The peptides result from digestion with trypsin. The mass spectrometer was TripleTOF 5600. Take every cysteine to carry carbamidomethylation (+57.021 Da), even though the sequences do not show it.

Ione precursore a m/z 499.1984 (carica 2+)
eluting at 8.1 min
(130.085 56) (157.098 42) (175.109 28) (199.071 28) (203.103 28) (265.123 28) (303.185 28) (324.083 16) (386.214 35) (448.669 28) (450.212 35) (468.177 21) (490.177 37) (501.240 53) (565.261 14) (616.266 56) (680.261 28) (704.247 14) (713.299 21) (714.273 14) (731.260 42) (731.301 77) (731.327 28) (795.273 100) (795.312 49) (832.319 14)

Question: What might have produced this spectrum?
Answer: TTDDDM[Oxidation]AGR
Conf.: 99%

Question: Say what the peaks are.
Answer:
mz,ion
731.301,y7-64
616.266,y6-64
501.240,y5-64
795.312,y7
490.177,p-18^2
386.214,y4-64
450.212,y4
175.109,a2
203.103,b2
303.185,y3
448.669,y8^2
680.261,y6
565.261,y5

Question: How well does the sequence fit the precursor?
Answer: theoretical_mz=499.1982; error=+0.4 ppm.